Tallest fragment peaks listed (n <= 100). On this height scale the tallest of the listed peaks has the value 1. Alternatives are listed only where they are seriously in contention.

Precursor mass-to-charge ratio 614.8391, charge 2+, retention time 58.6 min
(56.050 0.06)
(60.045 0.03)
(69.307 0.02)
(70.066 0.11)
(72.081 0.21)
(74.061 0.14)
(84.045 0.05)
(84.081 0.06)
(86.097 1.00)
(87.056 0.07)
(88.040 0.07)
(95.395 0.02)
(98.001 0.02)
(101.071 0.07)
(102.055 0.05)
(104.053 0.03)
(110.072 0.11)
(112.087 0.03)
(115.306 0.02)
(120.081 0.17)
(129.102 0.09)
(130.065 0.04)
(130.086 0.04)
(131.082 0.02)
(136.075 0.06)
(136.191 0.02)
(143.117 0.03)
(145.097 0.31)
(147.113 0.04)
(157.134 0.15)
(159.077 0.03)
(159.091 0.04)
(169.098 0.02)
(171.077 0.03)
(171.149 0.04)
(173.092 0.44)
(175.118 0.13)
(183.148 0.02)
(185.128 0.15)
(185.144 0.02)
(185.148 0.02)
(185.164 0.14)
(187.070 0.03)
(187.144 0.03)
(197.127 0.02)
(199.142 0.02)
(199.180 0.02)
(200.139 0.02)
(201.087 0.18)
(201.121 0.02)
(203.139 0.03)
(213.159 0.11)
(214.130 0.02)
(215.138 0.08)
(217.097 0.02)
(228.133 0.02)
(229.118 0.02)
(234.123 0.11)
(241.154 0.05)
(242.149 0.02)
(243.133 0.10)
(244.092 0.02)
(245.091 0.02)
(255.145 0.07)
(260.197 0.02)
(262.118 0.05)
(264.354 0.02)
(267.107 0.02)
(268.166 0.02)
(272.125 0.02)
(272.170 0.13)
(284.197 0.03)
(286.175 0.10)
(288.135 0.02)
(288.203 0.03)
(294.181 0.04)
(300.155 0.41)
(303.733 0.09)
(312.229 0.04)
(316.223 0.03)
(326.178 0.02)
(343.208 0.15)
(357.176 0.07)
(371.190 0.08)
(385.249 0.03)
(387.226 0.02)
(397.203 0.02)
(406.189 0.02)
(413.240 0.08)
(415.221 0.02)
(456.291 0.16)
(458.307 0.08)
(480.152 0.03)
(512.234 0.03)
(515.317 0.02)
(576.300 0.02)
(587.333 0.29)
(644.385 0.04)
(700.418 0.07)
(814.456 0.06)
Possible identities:
- TALENIMLAPR | 0.99
Chemical formula: C53H93N15O16S | Bonds covered: 9 of 10 | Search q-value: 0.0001 | Source protein: ATPase component (GlnQ) (FTRO_0041770, A0A3F3HG97) | Residues: 95-105 | Protein's organism: Fructobacillus tropaeoli | Observed mass: 1227.664 Da | Order not fixed by the main ion series: T1-A2
Ion assignments:
- y1, 175.118
- y2, 272.170
- y3, 343.208
- y4, 456.291
- y5, 587.333
- y6, 700.418
- y7, 814.456
- b2, 173.092
- b3, 286.175
- b4, 415.221
- y2-17, 255.145
- y3-17, 326.178
- b3-18, 268.166
- b4-18, 397.203
- b5-17, 512.234
- a1, 74.061
- a2, 145.097
- a4, 387.226
- internal AL-28, 157.134
- internal AP, 169.098
- internal AL, 185.128
- internal NI-28, 200.139
- internal LE-28, 215.138
- internal NI, 228.133
- internal LE, 243.133
- internal EN, 244.092
- internal LEN, 357.176
- immonium P, 70.066
- immonium E-18, 84.045
- immonium L/I, 86.097
- immonium N, 87.056
- immonium E, 102.055
- immonium M, 104.053
- immonium R-17, 112.087

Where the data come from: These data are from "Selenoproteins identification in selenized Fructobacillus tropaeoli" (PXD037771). The sample was sourced from Fructobacillus tropaeoli. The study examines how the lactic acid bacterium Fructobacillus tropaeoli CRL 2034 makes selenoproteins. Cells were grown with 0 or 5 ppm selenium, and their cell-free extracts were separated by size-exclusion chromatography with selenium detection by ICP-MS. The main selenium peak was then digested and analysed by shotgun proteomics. Sample conditions: strain: CRL 2034; material: cell-free extract; medium: MRSf; time: 24 h growth; extract: size-exclusion chromatography selenium peak fraction, trypsin digest. Digested with trypsin. Recorded with HCD fragmentation (instrument: Q Exactive HF).